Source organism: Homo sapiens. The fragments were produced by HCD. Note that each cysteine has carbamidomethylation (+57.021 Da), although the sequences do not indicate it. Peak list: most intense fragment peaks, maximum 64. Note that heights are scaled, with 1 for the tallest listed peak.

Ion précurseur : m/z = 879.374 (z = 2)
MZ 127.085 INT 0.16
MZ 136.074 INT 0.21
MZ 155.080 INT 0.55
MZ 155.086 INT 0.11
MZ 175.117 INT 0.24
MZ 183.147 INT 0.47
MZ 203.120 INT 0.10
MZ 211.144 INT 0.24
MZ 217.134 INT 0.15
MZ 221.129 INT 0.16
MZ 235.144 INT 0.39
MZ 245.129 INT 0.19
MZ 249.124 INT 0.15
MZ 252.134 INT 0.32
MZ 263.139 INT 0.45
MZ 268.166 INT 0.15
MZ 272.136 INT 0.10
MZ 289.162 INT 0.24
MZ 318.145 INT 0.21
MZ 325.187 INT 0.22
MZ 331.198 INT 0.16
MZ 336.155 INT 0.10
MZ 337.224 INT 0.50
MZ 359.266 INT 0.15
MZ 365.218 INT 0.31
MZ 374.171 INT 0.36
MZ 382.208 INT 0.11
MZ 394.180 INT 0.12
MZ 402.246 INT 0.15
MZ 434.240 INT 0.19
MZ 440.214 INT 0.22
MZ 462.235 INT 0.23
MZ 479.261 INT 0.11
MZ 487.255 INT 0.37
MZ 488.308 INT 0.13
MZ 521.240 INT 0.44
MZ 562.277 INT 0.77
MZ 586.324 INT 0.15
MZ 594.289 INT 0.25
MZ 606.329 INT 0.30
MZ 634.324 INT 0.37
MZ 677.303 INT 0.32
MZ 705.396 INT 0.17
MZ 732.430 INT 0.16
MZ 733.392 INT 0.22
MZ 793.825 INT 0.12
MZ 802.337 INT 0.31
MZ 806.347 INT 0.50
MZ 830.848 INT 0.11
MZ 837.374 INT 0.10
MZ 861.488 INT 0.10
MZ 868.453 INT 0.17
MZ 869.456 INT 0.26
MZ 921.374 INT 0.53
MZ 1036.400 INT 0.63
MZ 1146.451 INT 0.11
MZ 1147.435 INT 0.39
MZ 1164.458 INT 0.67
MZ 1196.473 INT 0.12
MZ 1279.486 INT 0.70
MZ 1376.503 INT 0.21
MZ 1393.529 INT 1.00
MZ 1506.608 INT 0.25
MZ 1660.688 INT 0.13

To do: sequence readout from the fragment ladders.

Neutral mass 1756.733 Da (precursor m/z 879.374, 2+).

y ladder as read from the C-terminus, with water plus a proton (19.018) as the base:
y1 175.117: +156.099 = R
y2 289.162: +114.045 = N
y3 402.246: +113.084 = L/I
y4 562.277: +160.031 = C(+57.02)
y5 677.303: +115.026 = D
y6 806.347: +129.044 = E
y7 921.374: +115.027 = tentatively D
y8 1036.400: +115.026 = D
y9 1164.458: +128.058 = Q
y10 1279.486: +115.028 = D
y11 1393.529: +114.043 = N
y12 1506.608: +113.079 = L/I
y14 1660.688: +154.080 = a gap consistent with G + P
Subtract the last y ion from the whole peptide (MH+): 97.05 = P

The b series goes from the N-terminus, and its starting value is a proton (1.007):
b2 155.080: +154.073 = a gap consistent with G + P
b3 252.134: +97.054 = P
b4 365.218: +113.084 = L/I
b5 479.261: +114.043 = N
b6 594.289: +115.028 = D
b8 837.374: +243.085 = a gap consistent with D + Q, or E + N, or G + W
b? 1196.473: +359.099 = unidentified residues

b 155.080 plus y 1660.688 differs from the neutral mass plus two protons by 57.02 = G

Reading, N- to C-terminus: PGPLNDQD<115.027>EDCLNR (unresolved stretches are given as masses). Read L as L or I.

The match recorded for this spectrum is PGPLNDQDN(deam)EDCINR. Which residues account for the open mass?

The gap of 115.027 is N(deam), calculated 115.027.
Whole peptide: calculated 1756.732 Da, measured 1756.733.

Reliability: very high
Peak identities: [(127.09, "a2"), (155.08, "b2"), (175.12, "y1"), (183.15, "int PL-28"), (211.14, "int PL"), (252.13, "b3"), (268.17, "int GPL"), (272.14, "y2-17"), (289.16, "y2"), (325.19, "int PLN"), (337.22, "a4"), (365.22, "b4"), (382.21, "int GPLN"), (402.25, "y3"), (440.21, "int PLND"), (462.24, "b5-17"), (479.26, "b5"), (562.28, "y4"), (594.29, "b6"), (677.30, "y5"), (793.83, "y13-17^2+"), (802.34, "y13^2+"), (806.35, "y6"), (830.85, "y14^2+"), (837.37, "b8"), (921.37, "y7"), (1036.40, "y8"), (1146.45, "y9-18"), (1147.44, "y9-17"), (1164.46, "y9"), (1196.47, "b11"), (1279.49, "y10"), (1376.50, "y11-17"), (1393.53, "y11"), (1506.61, "y12"), (1660.69, "y14")]